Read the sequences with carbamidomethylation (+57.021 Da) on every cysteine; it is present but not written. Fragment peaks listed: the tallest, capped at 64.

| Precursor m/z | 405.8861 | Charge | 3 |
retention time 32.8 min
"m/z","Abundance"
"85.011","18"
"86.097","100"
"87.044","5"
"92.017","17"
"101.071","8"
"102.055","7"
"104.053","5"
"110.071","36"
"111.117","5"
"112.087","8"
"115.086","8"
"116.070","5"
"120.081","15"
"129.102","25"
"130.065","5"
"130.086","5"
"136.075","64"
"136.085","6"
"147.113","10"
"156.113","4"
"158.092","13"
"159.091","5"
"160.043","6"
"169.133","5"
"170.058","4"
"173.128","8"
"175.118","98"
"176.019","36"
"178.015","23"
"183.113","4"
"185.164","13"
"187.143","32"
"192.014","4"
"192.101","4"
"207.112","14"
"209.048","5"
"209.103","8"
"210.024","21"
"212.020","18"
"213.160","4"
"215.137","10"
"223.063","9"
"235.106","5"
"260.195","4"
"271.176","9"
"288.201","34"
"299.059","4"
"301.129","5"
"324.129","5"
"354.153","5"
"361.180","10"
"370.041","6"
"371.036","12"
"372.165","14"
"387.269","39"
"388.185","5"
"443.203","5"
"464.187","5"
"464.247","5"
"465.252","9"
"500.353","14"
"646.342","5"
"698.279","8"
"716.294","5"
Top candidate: AYHADGTLVLR
P(correct): 99%
Competing matches: none
Explained intensity: 60% | Backbone bonds with an ion: 7 of 10 | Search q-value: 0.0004 | Protein match: Putative lactam utilization protein, UPF0271 family (ybgL, A0A0K2GCE1) | Organism: Nitrospira moscoviensis | Order not fixed by the main ion series: A1-Y2, D5-T7
Peak labels:
* 175.118 = y1+
* 288.201 = y2+
* 387.269 = y3+
* 500.353 = y4+
* 235.106 = b2+
* 372.165 = b3+
* 443.203 = b4+
* 716.294 = b7+
* 158.092 = y1-NH3+
* 271.176 = y2-NH3+
* 354.153 = b3-H2O+
* 698.279 = b7-H2O+
* 207.112 = a2+
* 185.164 = internal LV-CO
* 187.143 = internal TL-CO
* 209.103 = internal HA
* 213.160 = internal LV
* 215.137 = internal TL
* 301.129 = internal YH
* 324.129 = internal HAD
* 86.097 = Imm-L/I
* 110.071 = Imm-H
* 112.087 = Imm-R-NH3
* 136.075 = Imm-Y

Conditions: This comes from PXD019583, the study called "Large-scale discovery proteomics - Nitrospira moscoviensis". The specimen is from Nitrospira moscoviensis. Sample conditions: run type: fraction series; strain: M-1; genome: NZ_CP011801.1; material: cells; medium: NOB mineral salts medium with nitrite; setting: membrane bioreactor, steady state; extract: soluble protein fraction, high pH reversed-phase fractionated; fraction: high pH fraction 3. Digestion protease: trypsin. Measurements were performed with Q Exactive as the instrument.